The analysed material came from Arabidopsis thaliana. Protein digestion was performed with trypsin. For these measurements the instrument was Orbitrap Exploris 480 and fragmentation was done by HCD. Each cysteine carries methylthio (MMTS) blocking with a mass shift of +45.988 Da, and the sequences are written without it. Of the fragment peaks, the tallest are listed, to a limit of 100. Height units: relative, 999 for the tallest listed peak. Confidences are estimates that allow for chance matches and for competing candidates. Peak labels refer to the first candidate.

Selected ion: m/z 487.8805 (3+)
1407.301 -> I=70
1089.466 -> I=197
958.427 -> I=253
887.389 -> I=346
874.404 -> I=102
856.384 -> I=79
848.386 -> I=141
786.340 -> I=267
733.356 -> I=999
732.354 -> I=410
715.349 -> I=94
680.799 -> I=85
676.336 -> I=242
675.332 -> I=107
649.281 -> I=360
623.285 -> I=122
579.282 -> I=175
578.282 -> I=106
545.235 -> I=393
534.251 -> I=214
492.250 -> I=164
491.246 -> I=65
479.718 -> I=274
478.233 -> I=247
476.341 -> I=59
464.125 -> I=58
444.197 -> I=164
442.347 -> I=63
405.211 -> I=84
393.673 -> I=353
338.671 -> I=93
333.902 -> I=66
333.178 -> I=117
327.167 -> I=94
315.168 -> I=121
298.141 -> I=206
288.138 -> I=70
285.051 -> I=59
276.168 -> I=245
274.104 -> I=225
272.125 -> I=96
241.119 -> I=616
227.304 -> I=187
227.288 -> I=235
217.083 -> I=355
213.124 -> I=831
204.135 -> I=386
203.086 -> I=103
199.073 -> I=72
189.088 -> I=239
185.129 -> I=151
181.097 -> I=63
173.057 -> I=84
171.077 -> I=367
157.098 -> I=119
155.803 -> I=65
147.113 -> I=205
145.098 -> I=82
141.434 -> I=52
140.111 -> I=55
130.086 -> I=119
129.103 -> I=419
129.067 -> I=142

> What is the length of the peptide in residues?
Residue count: 13.

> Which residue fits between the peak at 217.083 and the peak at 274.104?
Observed difference: 57.021. Matching residue: glycine (G). Residue mass: 57.021.

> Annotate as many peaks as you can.
276.168 y2+, 405.211 y3+, 534.251 y4+, 649.281 y5+, 786.340 y6+, 393.673 y6++, 887.389 y7+, 444.197 y7++, 958.427 y8+, 479.718 y8++, 1089.466 y9+, 545.235 y9++, 623.285 y11++, 680.799 y12++, 217.083 b2+, 274.104 b3+, 199.073 b2-H2O+, 189.088 a2+, 272.125 internal DGV, 288.138 internal GVM

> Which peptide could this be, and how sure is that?
TDGVMATHDEETR
Conf.: 99%

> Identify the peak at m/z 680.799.
Assignment for m/z 680.799: y12++, i.e. the last 12 residues (DGVMATHDEETR), charge 2+.

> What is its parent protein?
Phospholipase D beta 1 (PLDBETA1, P93733), residues 552 to 564 (not unique: other genes encoding it, 3).

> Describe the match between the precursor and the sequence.
The m/z should be 487.8807 in theory, so the error is -0.3 ppm.

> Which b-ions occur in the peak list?
b2 and b3.